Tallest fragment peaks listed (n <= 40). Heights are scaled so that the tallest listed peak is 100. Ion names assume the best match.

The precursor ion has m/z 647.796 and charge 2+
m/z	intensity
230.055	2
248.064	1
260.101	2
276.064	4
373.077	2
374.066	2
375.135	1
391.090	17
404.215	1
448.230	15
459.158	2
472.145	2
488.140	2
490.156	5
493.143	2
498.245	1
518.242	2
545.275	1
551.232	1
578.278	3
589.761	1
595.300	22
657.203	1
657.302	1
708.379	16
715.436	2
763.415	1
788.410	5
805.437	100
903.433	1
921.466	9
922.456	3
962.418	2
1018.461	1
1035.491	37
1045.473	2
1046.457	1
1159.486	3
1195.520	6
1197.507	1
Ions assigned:
ion	m/z
y(3) +C[Carbamidomethyl]LR	448.23
y(4) +F	595.30
y(5) +L	708.38
y(6) +P	805.44
y(8) +DD	1035.49
y(8)^2+	518.24
y(9) +C[Carbamidomethyl]	1195.52
b(3) +VC[Carbamidomethyl]D	375.14
b(4) +D	490.16
y(4)-17	578.28
y(6)-17	788.41
y(7)-17	903.43
y(8)-17	1018.46
y(9)-17^2+	589.76
b(4)-18	472.15
internal C[Carbamidomethyl]D	276.06
internal C[Carbamidomethyl]DD	391.09
internal C[Carbamidomethyl]DDP	488.14
Peptide matches:
#1 VC[Carbamidomethyl]DDPLFC[Carbamidomethyl]LR (near certain)
Mods: carbamidomethylation on C2 and carbamidomethylation on C8; Chemical formula: C55H87N15O17S2; Calculated mass: 1293.5846 Da; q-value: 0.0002; Protein match: Dynein axonemal intermediate chain 2 (Dnai2, A2AC93); Species: Mus musculus; Order not fixed by the main ion series: C8-R10

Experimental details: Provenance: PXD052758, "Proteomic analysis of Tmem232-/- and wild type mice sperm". Derived from Mus musculus. The sample: material: sperm from caudal epididymis; time: 8 weeks old; multiplexed genotypes: Tmem232 knockout and wild type. The proteins were cleaved with trypsin. Instrument: timsTOF Pro. Note that fragments of known charge are reported as if singly charged.